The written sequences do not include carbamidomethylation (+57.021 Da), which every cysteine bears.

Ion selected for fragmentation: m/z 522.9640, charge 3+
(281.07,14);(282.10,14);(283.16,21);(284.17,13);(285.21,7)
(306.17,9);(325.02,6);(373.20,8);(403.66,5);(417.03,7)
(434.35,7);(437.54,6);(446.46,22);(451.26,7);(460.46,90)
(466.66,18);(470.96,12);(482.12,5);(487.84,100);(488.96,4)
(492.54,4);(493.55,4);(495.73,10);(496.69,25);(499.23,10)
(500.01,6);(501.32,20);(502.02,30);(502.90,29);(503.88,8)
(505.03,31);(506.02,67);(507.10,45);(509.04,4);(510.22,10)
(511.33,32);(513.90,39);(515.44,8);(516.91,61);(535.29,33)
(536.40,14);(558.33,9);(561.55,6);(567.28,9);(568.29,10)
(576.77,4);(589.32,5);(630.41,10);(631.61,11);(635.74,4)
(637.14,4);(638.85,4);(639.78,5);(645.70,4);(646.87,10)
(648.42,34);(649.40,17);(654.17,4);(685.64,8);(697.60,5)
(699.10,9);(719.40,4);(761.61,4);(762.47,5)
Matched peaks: {"y2+": 306.17, "y3+": 434.35, "y4+": 535.29, "y5+": 648.42, "y12++": 699.10, "b7+": 719.40, "b9++": 460.46, "b10++": 516.91, "b11++": 567.28, "b12++": 631.61, "y11++ or y5-H2O+": 630.41, "y4+ isotope": 536.40, "y5+ isotope": 649.40}
Top candidate: GIHKPVSSIITQMR, high
Share of listed intensity explained: 29%; Bond coverage: 6 of 13; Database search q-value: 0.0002

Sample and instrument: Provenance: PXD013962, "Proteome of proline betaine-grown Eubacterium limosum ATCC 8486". The biological source of the sample is Eubacterium limosum. The digestion used trypsin. Analysis was carried out on Orbitrap Fusion. MS2 resolution: low (0.5 m/z tolerance).